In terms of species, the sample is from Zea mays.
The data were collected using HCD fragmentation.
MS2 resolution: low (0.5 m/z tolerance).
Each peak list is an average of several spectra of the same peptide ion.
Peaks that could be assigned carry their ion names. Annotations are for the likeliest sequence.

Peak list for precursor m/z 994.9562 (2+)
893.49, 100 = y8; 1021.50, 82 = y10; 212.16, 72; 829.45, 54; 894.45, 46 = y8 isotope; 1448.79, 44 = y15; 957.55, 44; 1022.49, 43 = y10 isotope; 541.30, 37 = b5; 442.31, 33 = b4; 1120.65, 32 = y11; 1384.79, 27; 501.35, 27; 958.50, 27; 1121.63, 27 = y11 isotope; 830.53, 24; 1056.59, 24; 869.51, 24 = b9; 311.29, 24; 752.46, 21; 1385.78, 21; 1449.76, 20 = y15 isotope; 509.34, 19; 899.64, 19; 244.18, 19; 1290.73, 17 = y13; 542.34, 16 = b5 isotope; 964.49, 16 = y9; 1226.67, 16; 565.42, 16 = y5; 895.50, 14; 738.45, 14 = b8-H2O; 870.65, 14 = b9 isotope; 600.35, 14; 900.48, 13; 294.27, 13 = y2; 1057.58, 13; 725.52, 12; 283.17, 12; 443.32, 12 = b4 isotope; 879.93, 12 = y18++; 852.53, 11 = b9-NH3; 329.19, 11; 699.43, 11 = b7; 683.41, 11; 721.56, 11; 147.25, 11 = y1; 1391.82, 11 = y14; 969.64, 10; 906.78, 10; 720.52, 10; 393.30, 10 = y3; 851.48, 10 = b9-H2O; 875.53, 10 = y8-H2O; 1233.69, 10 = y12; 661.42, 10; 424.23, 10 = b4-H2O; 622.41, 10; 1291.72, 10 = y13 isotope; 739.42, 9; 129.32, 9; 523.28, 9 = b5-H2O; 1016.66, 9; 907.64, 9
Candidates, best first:
1. DDPNVGTGLVGAPAC(+57.02)GDVM(+15.99)K	confident, 99%
Mods: carbamidomethylation on C15 and oxidation on M19 | Monoisotopic mass: 1987.8979 Da | Bonds covered: 14 of 19